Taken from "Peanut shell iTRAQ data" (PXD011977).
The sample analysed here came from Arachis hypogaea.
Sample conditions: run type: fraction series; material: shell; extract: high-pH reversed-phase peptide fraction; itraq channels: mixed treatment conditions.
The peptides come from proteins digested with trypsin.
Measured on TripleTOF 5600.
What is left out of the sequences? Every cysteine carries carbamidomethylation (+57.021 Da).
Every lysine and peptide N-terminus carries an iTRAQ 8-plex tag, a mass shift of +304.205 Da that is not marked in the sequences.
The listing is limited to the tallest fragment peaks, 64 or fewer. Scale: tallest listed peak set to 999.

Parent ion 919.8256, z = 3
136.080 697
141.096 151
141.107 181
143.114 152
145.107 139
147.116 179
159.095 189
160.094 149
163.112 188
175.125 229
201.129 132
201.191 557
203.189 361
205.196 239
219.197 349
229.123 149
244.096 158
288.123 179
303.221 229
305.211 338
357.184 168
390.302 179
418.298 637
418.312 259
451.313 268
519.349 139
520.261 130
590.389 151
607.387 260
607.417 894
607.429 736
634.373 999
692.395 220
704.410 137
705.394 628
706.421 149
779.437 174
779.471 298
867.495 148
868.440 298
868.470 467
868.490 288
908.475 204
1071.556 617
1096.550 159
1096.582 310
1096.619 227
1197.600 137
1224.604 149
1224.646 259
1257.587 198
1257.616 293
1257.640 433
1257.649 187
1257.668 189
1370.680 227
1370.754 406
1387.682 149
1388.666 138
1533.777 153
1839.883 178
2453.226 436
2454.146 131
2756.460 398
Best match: ITDAYLDQYLWYEGDKR, probability 99%
Mods: only the fixed ones | Precursor error: +10.1 ppm | Matched intensity: 35% | Cleavages seen: 11 of 16 | Protein match: MPN domain-containing protein (Ahy_A07g037399, A0A445CIN5) | Precursor neutral mass: 2756.455 Da | Order not fixed by the main ion series: A4-Y5, L6-D7, Y12-E13, G14-D15, K16-R17
Peaks accounted for: {"305.211": "tag ion", "390.302": "a1", "418.298": "b1", "519.349": "b2", "590.389": "y2-NH3", "607.417": "y2", "634.373": "b3", "779.471": "y4", "868.470": "b5", "1071.556": "y6", "1096.582": "b7", "1224.646": "b8", "1257.649": "y7", "1370.680": "b9-NH3", "1370.754": "y8", "1387.682": "b9", "1533.777": "y9"}